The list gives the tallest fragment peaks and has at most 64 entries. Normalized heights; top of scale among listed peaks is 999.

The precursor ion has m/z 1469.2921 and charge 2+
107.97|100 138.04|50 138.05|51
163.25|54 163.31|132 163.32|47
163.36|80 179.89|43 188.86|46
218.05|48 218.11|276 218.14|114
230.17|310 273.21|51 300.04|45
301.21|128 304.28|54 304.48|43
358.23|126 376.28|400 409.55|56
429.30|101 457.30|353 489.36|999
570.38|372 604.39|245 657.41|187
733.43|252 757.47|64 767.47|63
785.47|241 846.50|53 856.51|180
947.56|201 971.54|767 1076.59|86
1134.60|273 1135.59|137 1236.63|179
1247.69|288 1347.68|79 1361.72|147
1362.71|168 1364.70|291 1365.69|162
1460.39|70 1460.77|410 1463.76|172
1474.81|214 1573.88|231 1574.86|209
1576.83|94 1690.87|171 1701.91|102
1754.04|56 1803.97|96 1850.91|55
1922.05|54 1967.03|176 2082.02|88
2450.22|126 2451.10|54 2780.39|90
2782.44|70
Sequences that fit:
#1 [TMT6plex]-AGVLSQADYLNLVQC[Carbamidomethyl]ETLEDLK[TMT6plex]: confident
Modifications: a TMT 6/10/11-plex tag on the N-terminus, carbamidomethylation on C15 and a TMT 6/10/11-plex tag on K22 | Monoisotopic mass: 2936.5571 Da | Precursor error: +4.3 ppm | Explained intensity: 75% | Cleavages seen: 21 of 21 | Taxon: Rattus norvegicus | Measured neutral mass: 2936.570 Da | Residues whose order the peaks leave open: none
Peak identities: 230.17 is cleaved tag, 273.21 is a1+, 301.21 is b1+, 358.23 is b2+, 376.28 is y1+, 429.30 is a3+, 457.30 is b3+, 489.36 is y2+, 570.38 is b4+, 604.39 is y3+, 657.41 is b5+, 733.43 is y4+, 767.47 is b6-H2O+, 785.47 is b6+, 846.50 is y5+, 856.51 is b7+, 947.56 is y6+, 971.54 is b8+, 1076.59 is y7+, 1134.60 is b9+, 1236.63 is y8+, 1247.69 is b10+, 1347.68 is y9-NH3+, 1361.72 is b11+, 1364.70 is y9+, 1460.77 is p-NH3++, 1463.76 is y10+, 1474.81 is b12+, 1573.88 is b13+, 1576.83 is y11+, 1690.87 is y12+, 1701.91 is b14+, 1803.97 is y13+, 1967.03 is y14+

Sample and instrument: This sample is of Rattus norvegicus origin. The sample: material: adenohypophysis; multiplexed conditions: negative control and GnRH (gonadorelin) treated. Protease: trypsin. Mass spectrometer: Q Exactive HF. Fragmentation method: HCD.